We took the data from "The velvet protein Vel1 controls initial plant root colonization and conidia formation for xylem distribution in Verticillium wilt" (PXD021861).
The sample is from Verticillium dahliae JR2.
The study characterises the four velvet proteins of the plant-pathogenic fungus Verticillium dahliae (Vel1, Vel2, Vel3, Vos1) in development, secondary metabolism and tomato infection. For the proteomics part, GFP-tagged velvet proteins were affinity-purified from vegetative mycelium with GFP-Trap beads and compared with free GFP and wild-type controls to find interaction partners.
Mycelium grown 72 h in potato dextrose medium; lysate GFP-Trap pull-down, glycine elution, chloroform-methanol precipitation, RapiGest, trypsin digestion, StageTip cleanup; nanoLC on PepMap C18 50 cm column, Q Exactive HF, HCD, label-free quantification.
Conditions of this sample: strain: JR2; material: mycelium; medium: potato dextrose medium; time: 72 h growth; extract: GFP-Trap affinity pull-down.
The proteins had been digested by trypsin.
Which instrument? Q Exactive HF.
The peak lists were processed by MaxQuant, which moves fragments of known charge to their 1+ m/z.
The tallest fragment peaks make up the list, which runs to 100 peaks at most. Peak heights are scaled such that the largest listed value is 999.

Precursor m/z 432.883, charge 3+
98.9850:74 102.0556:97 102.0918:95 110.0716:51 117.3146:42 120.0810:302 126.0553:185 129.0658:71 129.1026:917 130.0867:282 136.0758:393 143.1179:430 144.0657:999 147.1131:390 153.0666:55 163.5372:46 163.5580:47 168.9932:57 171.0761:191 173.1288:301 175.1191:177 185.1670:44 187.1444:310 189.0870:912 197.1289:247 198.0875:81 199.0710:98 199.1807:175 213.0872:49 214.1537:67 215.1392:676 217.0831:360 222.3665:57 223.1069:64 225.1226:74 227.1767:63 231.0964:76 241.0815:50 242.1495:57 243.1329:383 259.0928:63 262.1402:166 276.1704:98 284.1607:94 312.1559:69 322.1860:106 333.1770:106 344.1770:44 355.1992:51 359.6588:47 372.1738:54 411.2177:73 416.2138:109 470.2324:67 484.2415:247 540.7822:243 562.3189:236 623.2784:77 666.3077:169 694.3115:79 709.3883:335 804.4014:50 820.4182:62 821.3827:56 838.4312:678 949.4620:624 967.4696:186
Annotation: 147.1131 = y1 +K | 262.1402 = y2 +D | 333.1770 = y3 +A | 562.3189 = y5 +KT | 709.3883 = y6 +F | 355.1992 = y6²⁺ | 838.4312 = y7 +E | 967.4696 = y8 +E | 484.2415 = y8²⁺ | 540.7822 = y9²⁺ +L | 217.0831 = b2 +DT | 129.1026 = y1-H2O | 130.0867 = y1-NH3 | 416.2138 = y4-H2O | 820.4182 = y7-H2O | 949.4620 = y8-H2O | 199.0710 = b2-H2O | 312.1559 = b3-H2O | 189.0870 = a2 | 187.1444 = int TL-CO | 197.1289 = int TL-H2O | 215.1392 = int TL | 225.1226 = int LE-H2O | 231.0964 = int EE-CO | 241.0815 = int EE-H2O | 243.1329 = int LE | 259.0928 = int EE | 276.1704 = int FK | 372.1738 = int LEE | 102.0556 = imm. E | 120.0810 = imm. F
First choice: DTLEEFKTADK (confidence 99%)
Modifications: none
Intensity explained: 64%
Cleavages seen: 8 of 10
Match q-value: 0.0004
Precursor neutral mass: 1295.627 Da
Order not shown by the fragments: D1-T2, K7-T8